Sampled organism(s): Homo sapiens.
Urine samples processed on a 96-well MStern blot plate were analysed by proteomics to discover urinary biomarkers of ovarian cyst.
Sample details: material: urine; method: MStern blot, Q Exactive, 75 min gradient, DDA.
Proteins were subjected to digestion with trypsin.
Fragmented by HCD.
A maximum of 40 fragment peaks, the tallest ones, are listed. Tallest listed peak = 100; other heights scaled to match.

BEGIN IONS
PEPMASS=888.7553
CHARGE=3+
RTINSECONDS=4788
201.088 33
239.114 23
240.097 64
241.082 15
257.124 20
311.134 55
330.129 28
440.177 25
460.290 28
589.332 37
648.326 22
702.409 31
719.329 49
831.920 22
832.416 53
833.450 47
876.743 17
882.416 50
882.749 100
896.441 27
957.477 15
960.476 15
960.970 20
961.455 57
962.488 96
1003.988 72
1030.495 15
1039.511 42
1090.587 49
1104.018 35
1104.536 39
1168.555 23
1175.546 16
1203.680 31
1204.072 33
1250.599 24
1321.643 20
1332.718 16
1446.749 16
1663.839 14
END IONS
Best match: QQAEEASQESENELKEMIETLAR with an M+1 precursor (probable, 90%)
PTMs: none
Elemental formula: C108H179N31O45S
Theoretical neutral mass: 2662.2392 Da
Intensity explained: 79%
Protein match: Oxidized low-density lipoprotein receptor 1 (OLR1, P78380)
Residues: 89-111
Species: Homo sapiens
Order not shown by the fragments: S10-E11, T20-R23
Peak annotations:
- 460.290: y4
- 589.332: y5
- 702.409: y6
- 833.450: y7
- 962.488: y8
- 1090.587: y9
- 1203.680: y10
- 1332.718: y11
- 1446.749: y12
- 831.920: y14 2+
- 896.441: y15 2+
- 960.476: y16 2+
- 1003.988: y17 2+
- 1039.511: y18 2+
- 1104.018: y19 2+
- 1168.555: y20 2+
- 1204.072: y21 2+
- 257.124: b2
- 1030.495: y18-H2O 2+
- 239.114: b2-H2O
- 240.097: b2-NH3
- 311.134: b3-NH3
- 440.177: b4-NH3
- 882.416: prec-H2O 3+
- 882.749: prec-NH3 3+
- 201.088: int(AE)
- 330.129: int(AEE)
- 832.416: y14 2+ isotope
- 960.970: y16 2+ isotope